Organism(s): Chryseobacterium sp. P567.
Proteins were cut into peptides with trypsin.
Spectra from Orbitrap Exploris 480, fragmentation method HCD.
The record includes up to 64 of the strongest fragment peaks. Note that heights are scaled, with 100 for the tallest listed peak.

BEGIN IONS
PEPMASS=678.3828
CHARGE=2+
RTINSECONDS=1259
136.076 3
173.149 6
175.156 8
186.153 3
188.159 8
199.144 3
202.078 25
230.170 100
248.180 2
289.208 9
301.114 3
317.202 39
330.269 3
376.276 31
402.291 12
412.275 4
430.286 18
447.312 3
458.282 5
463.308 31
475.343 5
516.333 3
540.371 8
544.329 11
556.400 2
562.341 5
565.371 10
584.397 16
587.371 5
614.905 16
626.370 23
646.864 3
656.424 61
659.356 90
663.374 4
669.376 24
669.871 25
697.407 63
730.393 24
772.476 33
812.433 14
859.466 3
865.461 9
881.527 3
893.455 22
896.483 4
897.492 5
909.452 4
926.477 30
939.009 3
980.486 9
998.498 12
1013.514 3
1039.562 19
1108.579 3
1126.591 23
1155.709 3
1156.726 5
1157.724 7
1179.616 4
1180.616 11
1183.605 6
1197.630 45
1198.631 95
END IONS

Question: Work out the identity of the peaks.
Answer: 376.276: y1 +K[TMT6plex], 463.308: y2 +S, 626.370: y3 +Y, 697.407: y4 +A, 812.433: y5 +D, 926.477: y6 +N, 1039.562: y7 +I, 317.202: b1 +[TMT6plex]-S, 430.286: b2 +I, 544.329: b3 +N, 659.356: b4 +D, 730.393: b5 +A, 893.455: b6 +Y, 980.486: b7 +S, 909.452: y6-NH3, 412.275: b2-H2O, 289.208: a1, 402.291: a2, 516.333: a3, 865.461: a6, 669.376: parent-H2O++, 669.871: parent-NH3++, 301.114: int(NDA), 136.076: imm. Y, 230.170: whole tag

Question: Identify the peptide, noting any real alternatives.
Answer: [TMT6plex]-SINDAYSK[TMT6plex], probability 0.99

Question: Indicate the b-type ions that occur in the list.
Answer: b1, b2, b3, b4, b5, b6 and b7.

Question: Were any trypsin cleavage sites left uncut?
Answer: No site was missed.

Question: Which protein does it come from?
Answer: Tail-specific protease (EU348_19075, A0A411DS04, Chryseobacterium indologenes), residues 53 to 60.

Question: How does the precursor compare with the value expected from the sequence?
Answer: Against the calculated m/z of 678.3822, the error is +0.9 ppm.